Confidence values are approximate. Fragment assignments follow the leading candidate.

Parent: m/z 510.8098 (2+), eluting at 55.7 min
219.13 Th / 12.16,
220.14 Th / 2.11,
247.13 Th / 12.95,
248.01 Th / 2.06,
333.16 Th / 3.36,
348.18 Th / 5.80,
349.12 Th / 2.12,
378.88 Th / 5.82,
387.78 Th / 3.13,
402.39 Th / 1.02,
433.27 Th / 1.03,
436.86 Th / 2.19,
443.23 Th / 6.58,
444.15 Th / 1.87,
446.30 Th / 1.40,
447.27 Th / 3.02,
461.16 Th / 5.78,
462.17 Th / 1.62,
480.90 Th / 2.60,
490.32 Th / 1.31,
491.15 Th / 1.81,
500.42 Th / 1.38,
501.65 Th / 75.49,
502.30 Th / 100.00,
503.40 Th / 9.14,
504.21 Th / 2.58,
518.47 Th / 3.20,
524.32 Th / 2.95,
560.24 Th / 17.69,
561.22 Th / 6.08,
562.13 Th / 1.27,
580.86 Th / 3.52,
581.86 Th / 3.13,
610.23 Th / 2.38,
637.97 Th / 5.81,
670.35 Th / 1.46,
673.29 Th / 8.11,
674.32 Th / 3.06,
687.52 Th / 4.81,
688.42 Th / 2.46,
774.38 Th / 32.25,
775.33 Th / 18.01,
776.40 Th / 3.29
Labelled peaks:
219.13  a2
247.13  b2
333.16  y3
348.18  b3
387.78  y8^2
443.23  b4-H2O
444.15  b4-H2O+i
461.16  b4
462.17  b4+i
501.65  precursor-H2O^2
560.24  y6
561.22  y6+i
670.35  b7-H2O
673.29  y7
674.32  y7+i
774.38  y8
Best candidate: VFTLGGLSVK (confident, 99%)
PTMs: none
Chemical formula: C48H81N11O13
Calculated mass: 1019.6015 Da
Precursor error: +3.4 ppm
Bond coverage: 4 of 9
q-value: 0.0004
Order not fixed by the main ion series: V1-F2, G5-L7, S8-K10

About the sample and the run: The proteins had been digested by trypsin. Spectra were acquired by CID fragmentation. Fragments were measured at unit resolution, so match them within 0.5 m/z.